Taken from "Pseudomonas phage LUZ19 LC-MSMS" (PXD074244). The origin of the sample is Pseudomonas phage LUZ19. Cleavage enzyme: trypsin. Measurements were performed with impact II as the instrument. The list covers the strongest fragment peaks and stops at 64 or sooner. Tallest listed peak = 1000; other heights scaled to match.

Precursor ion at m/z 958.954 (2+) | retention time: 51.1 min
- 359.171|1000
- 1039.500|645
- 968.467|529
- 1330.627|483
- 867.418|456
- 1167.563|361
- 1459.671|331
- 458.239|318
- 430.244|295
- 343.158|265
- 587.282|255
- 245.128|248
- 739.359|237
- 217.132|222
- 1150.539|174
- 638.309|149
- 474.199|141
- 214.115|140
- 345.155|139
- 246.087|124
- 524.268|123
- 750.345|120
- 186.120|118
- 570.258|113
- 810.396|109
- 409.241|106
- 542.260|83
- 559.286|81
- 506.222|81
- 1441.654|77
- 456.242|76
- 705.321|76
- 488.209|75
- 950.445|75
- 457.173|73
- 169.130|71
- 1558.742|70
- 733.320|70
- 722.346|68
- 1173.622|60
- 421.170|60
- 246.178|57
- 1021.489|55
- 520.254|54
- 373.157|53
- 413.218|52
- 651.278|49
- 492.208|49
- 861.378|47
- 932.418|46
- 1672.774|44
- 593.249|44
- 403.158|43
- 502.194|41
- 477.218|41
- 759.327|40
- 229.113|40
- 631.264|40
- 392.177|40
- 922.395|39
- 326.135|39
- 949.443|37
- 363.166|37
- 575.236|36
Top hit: LMNVEYQATGATNDYVK
Confidence: 0.99
Elemental formula: C83H129N21O29S
Calculated mass: 1915.8986 Da
Matched intensity: 85%
Protein: Major capsid protein (gp32, A9J7B7)
Residues: 214-230
Organism: Pseudomonas phage
Residues whose order the peaks leave open: L1-M2, V16-K17
Interpreted peaks: a2 = 217.13, b2 = 245.13, y2 = 246.18, int(NVE) = 343.16, int(MNV) = 345.16, b3 = 359.17, int(YQA) = 363.17, int(VEY) = 392.18, int(EYQ-18) = 403.16, y3 = 409.24, int(EYQ) = 421.17, a4 = 430.24, b4 = 458.24, int(MNVE) = 474.20, int(EYQA) = 492.21, int(NVEY) = 506.22, y10^2 = 520.25, y4 = 524.27, a5 = 559.29, b5-17 = 570.26, b5 = 587.28, y5 = 638.31, a6 = 722.35, b6-17 = 733.32, y6 = 739.36, b6 = 750.35, y7 = 810.40, b7-17 = 861.38, y8 = 867.42, b8-17 = 932.42, b8 = 949.44, prec-17^2 = 950.45, y9 = 968.47, y10-18 = 1021.49, y10 = 1039.50, y11-17 = 1150.54, y11 = 1167.56, y12 = 1330.63, y13-18 = 1441.65, y13 = 1459.67, y14 = 1558.74, y15 = 1672.77